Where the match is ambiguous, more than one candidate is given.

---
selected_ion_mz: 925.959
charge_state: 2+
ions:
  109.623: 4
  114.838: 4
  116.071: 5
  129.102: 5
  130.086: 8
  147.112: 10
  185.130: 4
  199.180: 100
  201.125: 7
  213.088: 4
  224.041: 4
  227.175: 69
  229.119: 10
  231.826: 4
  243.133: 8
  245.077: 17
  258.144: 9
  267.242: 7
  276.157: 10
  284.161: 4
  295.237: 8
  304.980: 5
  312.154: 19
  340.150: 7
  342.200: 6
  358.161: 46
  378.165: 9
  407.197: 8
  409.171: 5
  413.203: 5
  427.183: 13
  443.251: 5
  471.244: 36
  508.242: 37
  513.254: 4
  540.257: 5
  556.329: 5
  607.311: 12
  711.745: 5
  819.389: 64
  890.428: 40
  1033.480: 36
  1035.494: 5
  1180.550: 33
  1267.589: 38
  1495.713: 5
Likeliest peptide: LLEDLSFE(+14.02)APDVTMEK [probable, 90%]
Theoretical neutral mass: 1849.9019 Da | Share of listed intensity explained: 88% | Cleavages seen: 12 of 15 | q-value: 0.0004 | Source protein: ATP-dependent protease ATPase subunit ClpY (clpY, P39778) | Protein positions: 426-441
Peak annotations:
129.102	y1-H2O
130.086	y1-NH3
147.112	y1
199.180	a2
201.125	internal LS
213.088	internal PD
227.175	b2
229.119	internal DL
243.133	internal LE
245.077	internal ED
258.144	y2-H2O
276.157	y2
312.154	internal E(+14.02)AP
340.150	internal LED-H2O
358.161	internal LED
378.165	internal SFE(+14.02)
407.197	y3
413.203	internal PDVT
427.183	internal E(+14.02)APD
443.251	a4
471.244	b4
508.242	y4
607.311	y5
819.389	y7
890.428	y8
1033.480	y9
1180.550	y10
1267.589	y11

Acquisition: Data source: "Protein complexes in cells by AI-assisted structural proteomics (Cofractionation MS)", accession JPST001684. In terms of species, the sample is from Bacillus subtilis subsp. subtilis str. 168. Sample conditions: strain: 168. Protease: trypsin. Measurements were performed with Q Exactive as the instrument.